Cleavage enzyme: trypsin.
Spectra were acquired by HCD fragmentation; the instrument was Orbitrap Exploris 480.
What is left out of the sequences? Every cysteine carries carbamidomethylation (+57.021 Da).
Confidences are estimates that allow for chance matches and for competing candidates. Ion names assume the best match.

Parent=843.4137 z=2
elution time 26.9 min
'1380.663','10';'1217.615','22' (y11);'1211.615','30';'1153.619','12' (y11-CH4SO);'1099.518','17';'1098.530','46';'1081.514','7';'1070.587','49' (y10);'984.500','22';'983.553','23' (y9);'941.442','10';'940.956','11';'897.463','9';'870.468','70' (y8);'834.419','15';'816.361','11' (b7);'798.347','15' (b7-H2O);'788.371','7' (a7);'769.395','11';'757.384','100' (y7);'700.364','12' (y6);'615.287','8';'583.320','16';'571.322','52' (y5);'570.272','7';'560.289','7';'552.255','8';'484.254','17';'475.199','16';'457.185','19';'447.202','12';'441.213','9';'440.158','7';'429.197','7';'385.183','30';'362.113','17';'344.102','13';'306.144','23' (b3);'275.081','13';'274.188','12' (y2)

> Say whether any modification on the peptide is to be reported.
Yes, oxidation on M5.

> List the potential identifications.
TGFYM[Oxidation]SLIGEPAEVR
Match confidence: 99%

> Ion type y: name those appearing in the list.
y2, y5, y6, y7, y8, y9, y10 and y11.

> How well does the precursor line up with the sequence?
Calculated m/z 843.4138 implies an error of -0.1 ppm.

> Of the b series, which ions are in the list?
b3 and b7.